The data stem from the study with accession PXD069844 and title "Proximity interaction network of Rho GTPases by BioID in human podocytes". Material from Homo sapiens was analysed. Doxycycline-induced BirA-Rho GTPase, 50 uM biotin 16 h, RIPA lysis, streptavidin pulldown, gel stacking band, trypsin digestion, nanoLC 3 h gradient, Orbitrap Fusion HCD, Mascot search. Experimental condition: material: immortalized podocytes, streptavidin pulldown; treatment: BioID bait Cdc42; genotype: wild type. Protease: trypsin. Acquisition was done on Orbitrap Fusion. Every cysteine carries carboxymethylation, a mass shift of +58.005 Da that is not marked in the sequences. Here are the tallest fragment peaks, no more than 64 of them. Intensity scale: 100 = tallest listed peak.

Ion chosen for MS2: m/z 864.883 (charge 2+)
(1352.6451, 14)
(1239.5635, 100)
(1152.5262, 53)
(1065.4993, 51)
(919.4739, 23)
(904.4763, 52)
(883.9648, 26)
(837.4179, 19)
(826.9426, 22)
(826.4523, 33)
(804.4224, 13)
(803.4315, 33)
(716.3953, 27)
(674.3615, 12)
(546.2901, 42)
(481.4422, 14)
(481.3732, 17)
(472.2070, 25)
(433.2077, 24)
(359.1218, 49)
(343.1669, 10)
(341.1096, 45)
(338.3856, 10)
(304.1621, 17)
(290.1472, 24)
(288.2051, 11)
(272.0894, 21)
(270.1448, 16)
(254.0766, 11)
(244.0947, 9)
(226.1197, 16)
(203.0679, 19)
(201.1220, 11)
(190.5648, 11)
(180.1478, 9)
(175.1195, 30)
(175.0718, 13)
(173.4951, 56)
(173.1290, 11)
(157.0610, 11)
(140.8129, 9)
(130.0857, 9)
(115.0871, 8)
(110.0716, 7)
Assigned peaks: 175.1195 (y1), 304.1621 (y2), 433.2077 (y3), 546.2901 (y4), 716.3953 (y6), 803.4315 (y7), 904.4763 (y8), 1065.4993 (y9), 1152.5262 (y10), 1239.5635 (y11), 1352.6451 (y12), 203.0679 (b2), 272.0894 (b3-H2O), 359.1218 (b4-H2O), 472.2070 (b5-H2O), 175.0718 (a2)
Call: DSSSLSSCTSGILEER (0.99)
Formula: C67H113N19O32S; Calculated mass: 1727.7520 Da; Explained intensity: 55%; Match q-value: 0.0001; Species: Homo sapiens; Measured neutral mass: 1727.751 Da; Order taken from the database: D1-S2, G11-I12